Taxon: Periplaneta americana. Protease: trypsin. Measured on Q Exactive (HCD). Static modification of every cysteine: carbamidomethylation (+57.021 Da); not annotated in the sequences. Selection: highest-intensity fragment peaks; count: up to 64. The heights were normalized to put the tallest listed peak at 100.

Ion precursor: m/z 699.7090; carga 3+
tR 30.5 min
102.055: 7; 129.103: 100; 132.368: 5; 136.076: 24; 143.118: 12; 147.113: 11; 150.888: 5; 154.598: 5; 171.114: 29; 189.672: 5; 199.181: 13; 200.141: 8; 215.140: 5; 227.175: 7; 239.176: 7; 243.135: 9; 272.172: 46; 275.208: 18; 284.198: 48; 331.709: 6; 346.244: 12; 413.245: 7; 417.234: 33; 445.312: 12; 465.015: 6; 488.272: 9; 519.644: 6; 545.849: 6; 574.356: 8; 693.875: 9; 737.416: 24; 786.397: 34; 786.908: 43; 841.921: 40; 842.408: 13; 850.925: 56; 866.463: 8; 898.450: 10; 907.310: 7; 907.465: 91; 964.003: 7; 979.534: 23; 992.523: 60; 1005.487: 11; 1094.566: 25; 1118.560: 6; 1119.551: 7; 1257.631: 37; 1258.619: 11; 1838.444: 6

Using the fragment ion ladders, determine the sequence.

The precursor ion at m/z 699.7090 carries charge 3+, so its neutral mass is 2096.105 Da.

y series, C-terminal end first, starting from the mass of water plus a proton (19.018):
y1 147.113: +128.095 = K
y2 275.208: +128.095 = K
y3 346.244: +71.036 = A
y4 445.312: +99.068 = V
y5 574.356: +129.044 = E
y6 737.416: +163.060 = Y
y7 866.463: +129.047 = E
y8 979.534: +113.071 = L/I
y9 1094.566: +115.032 = D
y10 1257.631: +163.065 = Y
End of the y ladder to MH+: 839.48 = residues left unassigned

b ions in order from the N-terminus, measured from a proton (1.007):
b2 171.114: +170.107 = a mass that would fit A + V, or G + L/I
b3 284.198: +113.084 = L/I
b? 1118.560: +834.362 = residues left unassigned

Joining the ladders at b 284.198 and y 1257.631: 556.29 = residues left unassigned

Combined: [gap 170.107]L[gap 556.29]YDLEYEVAKK. These steps give only the mass of each gap. Each L may be isoleucine.

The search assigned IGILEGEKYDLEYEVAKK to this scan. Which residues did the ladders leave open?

IG accounts for the 170.107 gap (calc. 170.106).
LEGEK accounts for the 556.29 gap (calc. 556.286).
Its calculated mass is 2096.104 Da, and the precursor gives 2096.105.

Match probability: 99%
Peak labels:
ion	m/z
y1+	147.113
y2+	275.208
y3+	346.244
y4+	445.312
y5+	574.356
y6+	737.416
y7+	866.463
y8+	979.534
y9+	1094.566
y10+	1257.631
y13++	786.397
y14++	850.925
y15++	907.465
y16++	964.003
y17++	992.523
b2+	171.114
b3+	284.198
b10+	1118.560
y1-H2O+	129.103
y14-H2O++	841.921
y14-NH3++	842.408
y15-H2O++	898.450
a2+	143.118
internal IL-CO	199.181
internal AK	200.141
internal LE-CO	215.140
internal IL	227.175
internal LE	243.135
E immonium	102.055
Y immonium	136.076